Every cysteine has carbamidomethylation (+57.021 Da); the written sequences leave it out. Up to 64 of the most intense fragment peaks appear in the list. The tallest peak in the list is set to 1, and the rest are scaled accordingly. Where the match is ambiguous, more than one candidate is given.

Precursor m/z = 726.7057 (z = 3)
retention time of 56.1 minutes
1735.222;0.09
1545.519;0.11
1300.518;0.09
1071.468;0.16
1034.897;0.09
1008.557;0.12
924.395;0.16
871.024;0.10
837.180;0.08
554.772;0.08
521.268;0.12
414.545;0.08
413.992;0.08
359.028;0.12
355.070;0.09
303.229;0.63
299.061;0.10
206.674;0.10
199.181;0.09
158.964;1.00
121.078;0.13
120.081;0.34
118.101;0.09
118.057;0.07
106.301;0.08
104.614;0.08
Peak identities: 120.081 = F immonium | 199.181 = a2 | 521.268 = y5 | 924.395 = y8 | 1008.557 = b9 | 1071.468 = y9
First choice: LIDQDKVPVVFGCWTSASR - 60%

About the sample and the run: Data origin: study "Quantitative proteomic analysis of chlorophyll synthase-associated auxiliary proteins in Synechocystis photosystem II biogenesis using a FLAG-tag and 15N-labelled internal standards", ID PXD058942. Species of origin: Synechocystis sp. PCC 6803. Thylakoid membranes solubilized with dodecyl-maltoside and glycol-diosgenin; anti-FLAG immunoaffinity purification of FLAG-ChlG; eluate spiked with 15N-labelled concatenated peptide standard; Lys-C/trypsin digestion; LC-MS/MS on Q Exactive HF. Sample conditions: strain: FLAG-ChlG/ΔchlG/ΔhliC; genotype: FLAG-tagged ChlG, chlG deletion, hliC knockout; material: thylakoid membranes; treatment: high light (300 µmol photons m-2 s-1); time: 2 h high light; medium: BG11; extract: anti-FLAG pulldown of FLAG-ChlG complexes. Digestion was done with trypsin. Mass spectrometer used: Q Exactive HF.